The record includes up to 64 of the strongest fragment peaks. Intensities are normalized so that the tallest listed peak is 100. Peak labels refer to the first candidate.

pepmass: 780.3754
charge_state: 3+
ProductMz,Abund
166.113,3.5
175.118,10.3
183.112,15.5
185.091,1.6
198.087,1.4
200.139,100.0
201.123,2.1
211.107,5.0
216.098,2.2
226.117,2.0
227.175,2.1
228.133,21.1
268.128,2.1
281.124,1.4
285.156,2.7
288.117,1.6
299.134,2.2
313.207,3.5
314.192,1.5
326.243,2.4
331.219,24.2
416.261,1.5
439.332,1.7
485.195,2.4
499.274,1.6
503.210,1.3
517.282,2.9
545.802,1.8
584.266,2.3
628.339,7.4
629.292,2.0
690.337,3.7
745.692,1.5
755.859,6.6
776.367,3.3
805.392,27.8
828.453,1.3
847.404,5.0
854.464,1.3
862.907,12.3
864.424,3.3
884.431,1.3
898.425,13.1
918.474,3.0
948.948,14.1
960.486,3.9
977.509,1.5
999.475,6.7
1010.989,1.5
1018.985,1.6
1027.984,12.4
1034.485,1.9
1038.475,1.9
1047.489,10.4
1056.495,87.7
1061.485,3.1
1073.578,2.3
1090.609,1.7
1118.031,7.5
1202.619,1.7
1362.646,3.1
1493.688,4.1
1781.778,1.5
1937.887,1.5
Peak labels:
ion	m/z
y1	175.118
y2	331.219
y2²⁺	166.113
y4	517.282
y7	864.424
y8	977.509
y9²⁺	545.802
y11²⁺	690.337
y12²⁺	755.859
y13²⁺	805.392
y14²⁺	862.907
y15²⁺	898.425
y16²⁺	948.948
y17²⁺	999.475
y18²⁺	1027.984
y19²⁺	1056.495
b2	228.133
b3	285.156
y2-H2O	313.207
y2-NH3	314.192
y4-H2O	499.274
y6-NH3	776.367
y7-NH3	847.404
y8-NH3	960.486
y9-NH3	1073.578
y10-NH3	1202.619
y11-NH3	1362.646
y12-NH3	1493.688
y18-H2O²⁺	1018.985
y19-H2O²⁺	1047.489
b2-NH3	211.107
b3-NH3	268.128
a2	200.139
GGT-H2O internal	198.087
GGT internal	216.098
IL internal	227.175
TAD internal	288.117
What it could be:
1) NIGGTTADVMC[Carbamidomethyl]EILAFEADRR: confident
Modified residues: carbamidomethylation on C11; Chemical formula: C97H159N29O34S2; Calculated mass: 2338.1046 Da; Precursor mass error: -0.1 ppm; Matched intensity: 85%; Bond coverage: 15 of 20; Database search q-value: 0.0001; Species: Aedes aegypti; Precursor neutral mass: 2338.104 Da

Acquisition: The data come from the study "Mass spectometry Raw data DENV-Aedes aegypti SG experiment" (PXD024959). The study's record names Aedes aegypti and Dengue virus. Digestion was done with trypsin.